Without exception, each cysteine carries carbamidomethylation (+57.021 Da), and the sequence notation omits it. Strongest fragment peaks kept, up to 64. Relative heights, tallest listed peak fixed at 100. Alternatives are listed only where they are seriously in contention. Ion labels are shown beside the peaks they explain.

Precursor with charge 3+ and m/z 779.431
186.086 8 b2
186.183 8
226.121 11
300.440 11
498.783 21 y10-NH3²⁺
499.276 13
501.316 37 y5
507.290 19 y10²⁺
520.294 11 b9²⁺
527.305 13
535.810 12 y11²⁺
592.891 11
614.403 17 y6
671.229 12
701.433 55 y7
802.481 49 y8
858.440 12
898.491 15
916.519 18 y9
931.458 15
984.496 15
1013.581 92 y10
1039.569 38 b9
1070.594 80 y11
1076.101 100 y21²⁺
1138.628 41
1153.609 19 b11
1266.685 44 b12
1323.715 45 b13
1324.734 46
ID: ANPTTRLWVGGLGPNTSLAALAR
How sure: high, 90%
Not ruled out: -
Elemental formula: C103H170N32O30
Intensity explained: 75%
Protein: Putative RNA-binding protein 15B (RBM15B, Q8NDT2)
Residues: 414-436
Observed mass: 2335.271 Da
Stretches of unproven order: A1-N2, P3-V9, A19-R23

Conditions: Sampled organism(s): Homo sapiens. Conditions of this sample: strain: U2OS; extract: His10-SUMO-2 conjugate purification (denaturing). Proteolysis was carried out with trypsin. How were the ions fragmented? By HCD.